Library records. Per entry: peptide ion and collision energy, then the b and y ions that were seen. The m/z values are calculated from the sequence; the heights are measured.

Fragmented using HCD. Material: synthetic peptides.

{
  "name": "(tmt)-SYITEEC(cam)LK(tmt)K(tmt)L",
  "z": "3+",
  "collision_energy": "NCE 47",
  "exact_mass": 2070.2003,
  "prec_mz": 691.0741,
  "ms2": [[132.102,3,"y1"],[317.202,100,"b1"],[423.812,3,"y3²⁺"],[480.266,95,"b2"],[489.360,35,"y2"],[560.370,4,"y5²⁺"],[593.350,48,"b3"],[624.891,4,"y6²⁺"],[694.397,20,"b4"],[739.936,4,"y8²⁺"],[796.478,3,"y9²⁺"],[823.440,24,"b5"],[846.618,7,"y3"],[952.482,18,"b6"],[1112.513,11,"b7"],[1225.597,5,"b8"],[1478.865,3,"y8"]]
}

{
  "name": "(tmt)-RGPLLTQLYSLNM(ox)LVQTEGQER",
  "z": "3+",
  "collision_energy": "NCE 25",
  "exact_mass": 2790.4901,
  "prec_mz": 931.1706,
  "ms2": [[175.119,15,"y1"],[304.162,9,"y2"],[424.199,6,"y7²⁺"],[432.220,5,"y3"],[489.242,36,"y4"],[498.314,10,"b7²⁺"],[554.856,31,"b8²⁺"],[618.284,11,"y5"],[636.387,88,"b9²⁺"],[660.814,10,"y11²⁺"],[679.903,38,"b10²⁺"],[719.332,44,"y6"],[736.445,58,"b11²⁺"],[793.467,40,"b12²⁺"],[847.390,82,"y7"],[866.984,64,"b13²⁺"],[923.527,81,"b14²⁺"],[946.459,58,"y8"],[973.061,100,"b15²⁺"],[1037.090,55,"b16²⁺"],[1059.543,37,"y9"],[1087.614,18,"b17²⁺"],[1108.704,9,"b8"],[1152.135,35,"b18²⁺"],[1206.578,18,"y10"],[1244.675,13,"b20²⁺"],[1271.767,11,"b9"],[1309.197,21,"b21²⁺"],[1320.621,27,"y11"],[1471.883,7,"b11"],[1520.737,18,"y13"]]
}

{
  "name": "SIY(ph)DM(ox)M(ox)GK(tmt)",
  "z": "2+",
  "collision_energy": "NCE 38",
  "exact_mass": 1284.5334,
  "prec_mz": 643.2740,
  "ms2": [[201.123,37,"b2"],[364.188,18,"y4²⁺"],[376.276,21,"y1"],[421.701,5,"y5²⁺"],[433.297,100,"y2"],[444.153,25,"b3"],[543.216,2,"y6²⁺"],[559.180,13,"b4"],[580.333,33,"y3"],[706.215,1,"b5"],[727.368,6,"y4"],[842.395,7,"y5"],[1085.425,4,"y6"]]
}

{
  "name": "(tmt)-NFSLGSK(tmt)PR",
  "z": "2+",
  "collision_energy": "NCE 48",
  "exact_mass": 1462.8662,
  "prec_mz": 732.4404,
  "ms2": [[175.119,49,"y1"],[272.172,37,"y2"],[344.213,100,"b1"],[491.282,30,"b2"],[578.314,45,"b3"],[629.430,6,"y3"],[691.398,15,"b4"],[748.419,17,"b5"],[773.483,14,"y5"],[835.451,16,"b6"],[886.567,7,"y6"],[973.599,10,"y7"],[1120.668,8,"y8"],[1289.762,10,"b8"]]
}

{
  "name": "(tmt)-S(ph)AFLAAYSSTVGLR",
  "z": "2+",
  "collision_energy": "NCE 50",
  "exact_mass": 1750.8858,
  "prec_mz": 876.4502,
  "ms2": [[175.119,100,"y1"],[288.203,8,"y2"],[345.224,15,"y3"],[397.169,25,"b1"],[444.293,17,"y4"],[545.341,7,"y5"],[615.274,15,"b3"],[728.358,12,"b4"],[799.395,11,"b5"],[870.432,6,"b6"],[882.468,5,"y8"],[1024.542,8,"y10"],[1137.626,4,"y11"],[1284.695,2,"y12"],[1355.732,2,"y13"]]
}

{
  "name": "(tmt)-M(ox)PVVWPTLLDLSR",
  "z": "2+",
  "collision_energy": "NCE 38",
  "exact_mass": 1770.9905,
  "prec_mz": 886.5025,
  "ms2": [[175.119,33,"y1"],[262.151,8,"y2"],[375.235,100,"y3"],[377.206,62,"b1"],[474.258,3,"b2"],[490.262,8,"y4"],[573.327,9,"b3"],[603.346,5,"y5"],[672.395,17,"b4"],[716.430,4,"y6"],[817.478,4,"y7"],[858.474,12,"b5"],[914.531,40,"y8"],[1056.575,1,"b7"],[1100.610,23,"y9"],[1169.659,1,"b8"],[1199.678,12,"y10"],[1298.747,4,"y11"],[1395.799,38,"y12"]]
}

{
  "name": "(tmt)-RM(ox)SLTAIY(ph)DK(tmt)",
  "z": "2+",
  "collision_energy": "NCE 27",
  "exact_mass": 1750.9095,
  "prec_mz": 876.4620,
  "ms2": [[376.276,100,"y1"],[386.271,9,"b1"],[491.303,4,"y2"],[533.307,3,"b2"],[620.339,3,"b3"],[688.828,2,"b9²⁺"],[733.423,7,"b4"],[734.332,9,"y3"],[834.471,7,"b5"],[847.416,6,"y4"],[905.508,4,"b6"],[918.453,9,"y5"],[1018.592,4,"b7"],[1019.501,7,"y6"],[1132.585,2,"y7"],[1219.617,3,"y8"],[1366.653,2,"y9"],[1376.648,32,"b9"]]
}

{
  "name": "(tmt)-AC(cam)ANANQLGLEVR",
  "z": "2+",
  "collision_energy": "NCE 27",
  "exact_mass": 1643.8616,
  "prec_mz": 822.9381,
  "ms2": [[175.119,33,"y1"],[274.187,100,"y2"],[301.207,33,"b1"],[1344.669,33,"y12"],[1371.689,67,"b11"]]
}

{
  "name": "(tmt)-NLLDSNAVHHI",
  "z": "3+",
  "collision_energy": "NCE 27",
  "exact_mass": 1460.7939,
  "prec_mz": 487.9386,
  "ms2": [[132.102,6,"y1"],[203.614,3,"y3²⁺"],[253.148,3,"y4²⁺"],[269.161,21,"y2"],[288.666,8,"y5²⁺"],[344.213,16,"b1"],[345.688,8,"y6²⁺"],[389.204,18,"y7²⁺"],[406.220,30,"y3"],[446.717,8,"y8²⁺"],[457.297,100,"b2"],[505.288,27,"y4"],[570.381,28,"b3"],[576.325,24,"y5"],[597.327,4,"b9²⁺"],[665.857,9,"b10²⁺"],[685.408,50,"b4"],[690.368,17,"y6"],[772.440,16,"b5"],[777.400,13,"y7"],[886.483,10,"b6"],[892.427,20,"y8"],[957.520,5,"b7"]]
}

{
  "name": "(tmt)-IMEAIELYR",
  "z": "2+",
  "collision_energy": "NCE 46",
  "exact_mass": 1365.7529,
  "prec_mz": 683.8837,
  "ms2": [[175.119,81,"y1"],[338.182,13,"y2"],[343.254,59,"b1"],[451.266,26,"y3"],[474.295,27,"b2"],[580.309,6,"y4"],[603.337,88,"b3"],[674.374,100,"b4"],[693.393,4,"y5"],[764.430,16,"y6"],[787.459,30,"b5"],[893.473,5,"y7"],[916.501,20,"b6"],[1024.513,10,"y8"]]
}

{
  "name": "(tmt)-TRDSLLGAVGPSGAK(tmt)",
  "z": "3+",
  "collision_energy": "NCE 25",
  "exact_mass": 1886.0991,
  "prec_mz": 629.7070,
  "ms2": [[296.187,2,"y4²⁺"],[301.677,22,"b3²⁺"],[344.713,76,"y5²⁺"],[373.224,60,"y6²⁺"],[376.276,21,"y1"],[401.735,3,"b5²⁺"],[422.758,10,"y7²⁺"],[447.313,12,"y2"],[458.277,9,"y8²⁺"],[486.787,11,"y9²⁺"],[504.334,27,"y3"],[522.306,45,"b8²⁺"],[571.840,94,"b9²⁺"],[591.366,29,"y4"],[600.351,100,"b10²⁺"],[602.346,3,"b3"],[648.877,4,"b11²⁺"],[688.419,63,"y5"],[692.393,20,"b12²⁺"],[720.904,8,"b13²⁺"],[745.441,79,"y6"],[756.423,9,"b14²⁺"],[802.462,2,"b5"],[844.509,9,"y7"],[915.546,8,"y8"],[972.568,12,"y9"],[1043.605,24,"b8"],[1142.673,41,"b9"],[1199.695,32,"b10"],[1285.768,8,"y12"]]
}

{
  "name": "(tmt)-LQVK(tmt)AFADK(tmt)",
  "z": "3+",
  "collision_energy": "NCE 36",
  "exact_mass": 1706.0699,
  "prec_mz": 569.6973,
  "ms2": [[343.254,12,"b1"],[376.276,32,"y1"],[464.323,10,"b4²⁺"],[471.313,10,"b2"],[491.303,7,"y2"],[499.842,11,"b5²⁺"],[562.340,10,"y3"],[569.355,100,"y6²⁺"],[573.376,12,"b6²⁺"],[608.895,5,"b7²⁺"],[618.889,7,"y7²⁺"],[666.408,28,"b8²⁺"],[682.919,18,"y8²⁺"],[709.408,10,"y4"],[780.445,12,"y5"],[1137.703,2,"y6"]]
}

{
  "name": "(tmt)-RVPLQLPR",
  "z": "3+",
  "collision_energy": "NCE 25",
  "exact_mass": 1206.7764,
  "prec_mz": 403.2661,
  "ms2": [[136.589,3,"y2²⁺"],[175.119,28,"y1"],[193.132,3,"y3²⁺"],[193.639,31,"b1²⁺"],[243.174,17,"b2²⁺"],[257.161,4,"y4²⁺"],[272.172,32,"y2"],[291.700,5,"b3²⁺"],[348.242,16,"b4²⁺"],[362.229,16,"y6²⁺"],[385.256,49,"y3"],[411.763,5,"y7²⁺"],[412.271,69,"b5²⁺"],[468.813,99,"b6²⁺"],[513.314,100,"y4"],[517.340,17,"b7²⁺"],[626.398,18,"y5"],[695.477,3,"b4"],[723.451,38,"y6"],[822.520,7,"y7"],[823.535,10,"b5"],[936.619,3,"b6"]]
}

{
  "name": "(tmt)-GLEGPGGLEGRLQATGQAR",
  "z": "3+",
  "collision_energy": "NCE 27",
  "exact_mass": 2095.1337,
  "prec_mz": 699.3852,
  "ms2": [[175.119,25,"y1"],[287.192,4,"b1"],[400.276,11,"b2"],[431.236,4,"y4"],[529.297,100,"y10²⁺"],[532.284,4,"y5"],[586.340,8,"b4"],[603.321,9,"y6"],[626.846,17,"b11²⁺"],[678.871,4,"y13²⁺"],[683.393,11,"b5"],[731.379,8,"y7"],[740.414,4,"b6"],[747.417,11,"b13²⁺"],[755.908,9,"y15²⁺"],[782.936,4,"b14²⁺"],[784.419,43,"y16²⁺"],[797.435,9,"b7"],[833.460,4,"b15²⁺"],[844.464,9,"y8"],[848.940,9,"y17²⁺"],[861.970,6,"b16²⁺"],[905.482,4,"y18²⁺"],[910.520,4,"b8"],[926.000,13,"b17²⁺"],[961.518,17,"b18²⁺"],[1039.562,15,"b9"]]
}